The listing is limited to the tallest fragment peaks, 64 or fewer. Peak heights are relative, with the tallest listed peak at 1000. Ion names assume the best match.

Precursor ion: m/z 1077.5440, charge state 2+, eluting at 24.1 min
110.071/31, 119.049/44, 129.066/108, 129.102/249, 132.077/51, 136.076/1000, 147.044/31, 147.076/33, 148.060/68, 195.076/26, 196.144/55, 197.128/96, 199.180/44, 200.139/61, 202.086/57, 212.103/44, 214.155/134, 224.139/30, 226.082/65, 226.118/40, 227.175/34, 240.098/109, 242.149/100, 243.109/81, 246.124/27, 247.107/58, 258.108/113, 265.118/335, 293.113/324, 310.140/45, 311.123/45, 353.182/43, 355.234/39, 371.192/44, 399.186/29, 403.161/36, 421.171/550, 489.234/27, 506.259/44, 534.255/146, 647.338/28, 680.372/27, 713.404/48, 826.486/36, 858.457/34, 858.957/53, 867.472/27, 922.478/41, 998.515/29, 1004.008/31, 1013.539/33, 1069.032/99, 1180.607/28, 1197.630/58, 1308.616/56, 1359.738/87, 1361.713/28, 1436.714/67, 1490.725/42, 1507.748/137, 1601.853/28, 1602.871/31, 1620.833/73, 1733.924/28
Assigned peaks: 136.076 imm(Y) | 148.060 y1 | 199.180 int LI-CO | 200.139 int AK | 214.155 int QL-CO | 227.175 int LI | 240.098 int EQ-H2O | 242.149 int QL | 243.109 int NQ | 258.108 int EQ | 265.118 a2 | 293.113 b2 | 311.123 y2 | 353.182 int EQL-H2O | 355.234 int QLI | 371.192 int EQL | 403.161 b3-H2O | 421.171 b3 | 506.259 a4 | 534.255 b4 | 647.338 b5 | 680.372 b11(2+) | 858.457 b14(2+) | 858.957 b14(2+) M+1 | 922.478 b15(2+) | 1004.008 b16(2+) | 1069.032 p-NH3(2+) | 1308.616 y10 | 1359.738 b11 | 1436.714 y11 | 1490.725 y12-NH3 | 1507.748 y12 | 1601.853 b13 | 1620.833 y13 | 1733.924 y14
Rank 1: YEQLIAKNRKDIENQYE 99%
Molecular formula: C94H148N26O32
Calculated monoisotopic mass: 2153.0753 Da
Precursor mass error: -0.9 ppm
Share of listed intensity explained: 74%
Bond coverage: 11 of 16
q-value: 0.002
Species: Homo sapiens
Observed mass: 2153.073 Da
Order not shown by the fragments: Y1-E2, N8-D11, I12-E13

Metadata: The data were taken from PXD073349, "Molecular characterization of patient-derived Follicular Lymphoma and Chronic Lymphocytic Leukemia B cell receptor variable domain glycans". The analysed material came from Homo sapiens. Experimental condition: material: B cell receptor immunoglobulin (gel band); isotype: IgM. Peptides were produced with Glu-C as the protease. The instrument used was Orbitrap Exploris 480.